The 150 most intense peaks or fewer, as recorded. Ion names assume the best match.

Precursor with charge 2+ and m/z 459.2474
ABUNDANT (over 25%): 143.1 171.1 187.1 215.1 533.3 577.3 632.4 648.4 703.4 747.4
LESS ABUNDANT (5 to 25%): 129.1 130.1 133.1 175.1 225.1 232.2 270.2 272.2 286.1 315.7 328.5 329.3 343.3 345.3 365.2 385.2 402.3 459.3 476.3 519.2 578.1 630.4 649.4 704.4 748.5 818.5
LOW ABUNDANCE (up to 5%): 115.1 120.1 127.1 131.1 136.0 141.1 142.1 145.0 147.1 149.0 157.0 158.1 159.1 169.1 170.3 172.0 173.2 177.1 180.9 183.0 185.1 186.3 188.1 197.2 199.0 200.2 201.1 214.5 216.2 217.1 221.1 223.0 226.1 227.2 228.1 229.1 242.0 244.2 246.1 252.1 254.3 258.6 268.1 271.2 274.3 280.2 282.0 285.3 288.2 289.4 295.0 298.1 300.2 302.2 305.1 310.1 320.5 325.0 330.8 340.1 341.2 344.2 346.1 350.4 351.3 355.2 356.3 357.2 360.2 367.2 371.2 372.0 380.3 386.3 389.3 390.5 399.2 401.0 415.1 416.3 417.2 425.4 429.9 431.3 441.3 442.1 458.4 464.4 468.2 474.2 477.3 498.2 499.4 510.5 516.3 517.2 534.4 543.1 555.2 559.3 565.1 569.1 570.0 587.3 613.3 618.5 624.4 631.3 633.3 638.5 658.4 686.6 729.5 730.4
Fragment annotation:
158.1 → y(1)-NH3+
175.1 → y(1)+
187.1 → a(2)+
197.2 → b(2)-H2O+
215.1 → b(2)+
270.2 → y(2)-H2O+
286.1 → b(3)+
288.2 → y(2)+
367.2 → b(4)-H2O+
385.2 → b(4)+
402.3 → y(3)+
533.3 → y(4)+
534.4 → y(4)+ isotope
630.4 → b(6)+
631.3 → b(6)+ isotope
632.4 → y(5)+
633.3 → y(5)+ isotope
703.4 → y(6)+
704.4 → y(6)+ isotope
Leading candidate: DVAVMNLR 0.99
Modified residues: none
Formula: C38H68N12O12S
Precursor error: +0.2 ppm
Intensity explained: 32%
Backbone bonds with an ion: 6 of 7
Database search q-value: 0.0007
Observed mass: 916.480 Da
Residues the ladder does not order: D1-V2

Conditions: Species in the dataset: Rhizobium sp. Leaf68 and Sphingomonas sp. Leaf257. The digesting enzyme was trypsin. The spectra come from Orbitrap Fusion, and fragmentation was by HCD. Fragment m/z values are accurate only to about 0.5.